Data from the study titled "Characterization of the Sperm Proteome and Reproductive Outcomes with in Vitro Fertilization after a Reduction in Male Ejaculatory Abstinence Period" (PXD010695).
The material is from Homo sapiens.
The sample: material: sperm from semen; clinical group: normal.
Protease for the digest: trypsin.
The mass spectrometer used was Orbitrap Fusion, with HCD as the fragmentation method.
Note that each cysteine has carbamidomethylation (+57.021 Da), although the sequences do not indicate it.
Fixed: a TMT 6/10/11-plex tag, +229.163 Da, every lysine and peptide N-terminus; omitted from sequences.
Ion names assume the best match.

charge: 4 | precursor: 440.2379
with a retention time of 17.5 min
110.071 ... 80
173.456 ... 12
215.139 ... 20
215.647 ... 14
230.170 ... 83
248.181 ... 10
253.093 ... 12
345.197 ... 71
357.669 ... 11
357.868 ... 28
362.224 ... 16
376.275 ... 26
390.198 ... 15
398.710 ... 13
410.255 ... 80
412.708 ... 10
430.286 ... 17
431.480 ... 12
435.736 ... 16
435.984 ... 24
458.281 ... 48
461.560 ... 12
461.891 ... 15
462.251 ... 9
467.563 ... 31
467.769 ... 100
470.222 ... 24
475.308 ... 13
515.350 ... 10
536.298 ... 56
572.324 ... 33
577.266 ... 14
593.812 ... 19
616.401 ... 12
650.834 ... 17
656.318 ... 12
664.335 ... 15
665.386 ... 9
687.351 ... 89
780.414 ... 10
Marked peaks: 110.071 (imm(H)) | 230.170 (cleaved tag) | 253.093 (int DH) | 345.197 (b1) | 357.868 (y6³⁺) | 376.275 (y1) | 410.255 (y4²⁺) | 412.708 (b5²⁺) | 430.286 (a2) | 435.736 (parent-H2O⁴⁺) | 435.984 (parent-NH3⁴⁺) | 458.281 (b2) | 461.560 (b9³⁺) | 461.891 (b9³⁺ M+1) | 467.769 (y5²⁺) | 470.222 (b6²⁺) | 515.350 (y2-NH3) | 536.298 (y6²⁺) | 572.324 (b3) | 593.812 (y7²⁺) | 616.401 (y3-NH3) | 650.834 (y8²⁺) | 687.351 (b4)
Call: DINDHDWTRK 99%
Modifications: only the fixed ones | Elemental formula: C71[13C]8H122N20[15N]2O23 | Theoretical neutral mass: 1756.9262 Da | Precursor error: -2.1 ppm | Explained intensity: 79% | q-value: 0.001 | From protein: Semenogelin-2 (SEMG2, Q02383) | Order not fixed by the main ion series: W7-R9